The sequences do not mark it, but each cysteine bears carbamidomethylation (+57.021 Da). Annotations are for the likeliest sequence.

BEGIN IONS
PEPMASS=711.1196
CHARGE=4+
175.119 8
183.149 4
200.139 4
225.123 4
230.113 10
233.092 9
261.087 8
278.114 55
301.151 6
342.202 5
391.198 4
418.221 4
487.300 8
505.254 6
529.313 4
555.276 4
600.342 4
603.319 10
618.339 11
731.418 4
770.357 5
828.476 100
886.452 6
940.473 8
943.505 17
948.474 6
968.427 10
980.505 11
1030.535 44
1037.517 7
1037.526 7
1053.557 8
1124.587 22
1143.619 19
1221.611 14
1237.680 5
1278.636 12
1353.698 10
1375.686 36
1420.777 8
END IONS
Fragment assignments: 175.12 is y1; 418.22 is y3; 555.28 is y4; 980.51 is y8; 1037.53 is y9; 1221.61 is y11; 1278.64 is y12; 1375.69 is y13; 230.11 is b2; 301.15 is b3; 1353.70 is b12
Matches:
1) TQALSLRPLEEDIPGPSGPISQHGWR	90%
Chemical formula: C125H197N37O39; Calculated mass: 2840.4569 Da; Precursor error: -2.7 ppm; Bonds covered: 11 of 25; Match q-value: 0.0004

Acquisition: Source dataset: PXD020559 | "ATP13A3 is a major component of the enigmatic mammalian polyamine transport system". Origin (species): Cricetulus griseus. Sample conditions: strain: CHO cells; material: cells; extract: membrane fraction. The peptides come from proteins digested with trypsin. What were the spectra measured on? Q Exactive HF. Peaks come from MaxQuant's processed lists, in which most multiply charged fragments are given as 1+.